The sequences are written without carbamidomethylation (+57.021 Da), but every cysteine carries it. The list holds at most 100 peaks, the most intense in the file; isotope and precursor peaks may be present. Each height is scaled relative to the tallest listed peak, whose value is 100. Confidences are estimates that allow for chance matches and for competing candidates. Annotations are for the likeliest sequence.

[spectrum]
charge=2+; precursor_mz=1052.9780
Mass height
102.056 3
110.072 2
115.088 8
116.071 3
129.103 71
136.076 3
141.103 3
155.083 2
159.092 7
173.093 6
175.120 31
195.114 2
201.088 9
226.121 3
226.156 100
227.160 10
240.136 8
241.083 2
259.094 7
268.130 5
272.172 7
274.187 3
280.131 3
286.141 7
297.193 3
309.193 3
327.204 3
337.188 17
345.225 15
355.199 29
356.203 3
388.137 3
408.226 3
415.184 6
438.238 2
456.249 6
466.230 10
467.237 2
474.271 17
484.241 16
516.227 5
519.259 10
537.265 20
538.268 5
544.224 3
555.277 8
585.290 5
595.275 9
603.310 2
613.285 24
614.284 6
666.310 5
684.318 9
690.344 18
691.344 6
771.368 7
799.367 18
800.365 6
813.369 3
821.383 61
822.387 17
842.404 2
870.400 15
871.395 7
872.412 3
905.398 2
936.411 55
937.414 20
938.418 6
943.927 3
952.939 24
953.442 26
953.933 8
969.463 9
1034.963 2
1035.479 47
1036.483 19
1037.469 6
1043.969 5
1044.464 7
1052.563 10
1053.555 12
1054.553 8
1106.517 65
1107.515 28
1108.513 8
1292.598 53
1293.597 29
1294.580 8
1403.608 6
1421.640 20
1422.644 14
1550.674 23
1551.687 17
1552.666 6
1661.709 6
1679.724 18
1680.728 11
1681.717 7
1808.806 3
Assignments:
175.120,y1 +R
274.187,y2 +V
345.225,y3 +A
474.271,y4 +E
603.310,y5 +E
690.344,y6 +S
821.383,y7 +M
936.411,y8 +D
1035.479,y9 +V
1106.517,y10 +A
1292.598,y11 +W
1421.640,y12 +E
1550.674,y13 +E
1679.724,y14 +E
952.939,y16^2+ +PK
201.088,b2 +EA
555.277,b5 +PKE
684.318,b6 +E
813.369,b7 +E
1661.709,y14-H2O
943.927,y16-H2O^2+
280.131,b3-H2O
408.226,b4-H2O
537.265,b5-H2O
666.310,b6-H2O
102.056,a1
173.093,a2
1043.969,parent-H2O^2+
226.156,internal-PK
241.083,internal-EE-H2O
259.094,internal-EE
286.141,internal-AVD
297.193,internal-APK
337.188,internal-PKE-H2O
355.199,internal-PKE
388.137,internal-EEE
484.241,internal-PKEE
516.227,internal-KEEE
613.285,internal-PKEEE
799.367,internal-PKEEEW
159.092,immonium W
227.160,internal-PK M+1
356.203,internal-PKE M+1
538.268,b5-H2O M+1
614.284,internal-PKEEE M+1
691.344,y6 M+1
800.365,internal-PKEEEW M+1
822.387,y7 M+1
937.414,y8 M+1
938.418,y8 M+2
953.442,y16^2+ M+1
1036.483,y9 M+1
1044.464,parent-H2O^2+ M+1
1107.515,y10 M+1
1108.513,y10 M+2
1293.597,y11 M+1
1422.644,y12 M+1
1551.687,y13 M+1
1680.728,y14 M+1
1681.717,y14 M+2
Likeliest peptide: EAPKEEEWAVDMSEEAVR
Confidence in the match: 99%
Modifications: none
Molecular formula: C89H137N23O34S
Intensity explained: 78%
Bond coverage: 15 of 17
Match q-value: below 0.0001
Protein's organism: Neurospora crassa
Measured neutral mass: 2103.941 Da
Residues whose order the peaks leave open: E1-A2, P3-K4

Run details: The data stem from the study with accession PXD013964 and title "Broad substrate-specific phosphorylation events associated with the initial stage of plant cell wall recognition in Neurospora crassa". Sample: Neurospora crassa. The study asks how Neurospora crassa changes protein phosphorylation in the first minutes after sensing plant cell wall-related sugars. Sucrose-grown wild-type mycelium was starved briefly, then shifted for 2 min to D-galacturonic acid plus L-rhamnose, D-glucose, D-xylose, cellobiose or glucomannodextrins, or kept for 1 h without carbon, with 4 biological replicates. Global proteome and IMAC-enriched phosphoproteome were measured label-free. Sample conditions: strain: FGSC 2489; genotype: wild type; medium: Vogel's salts, pre-grown on 2% sucrose; treatment: D-xylose; dose: 2 mM; time: 2 minute. Digestion: trypsin. Instrument of acquisition: Q Exactive.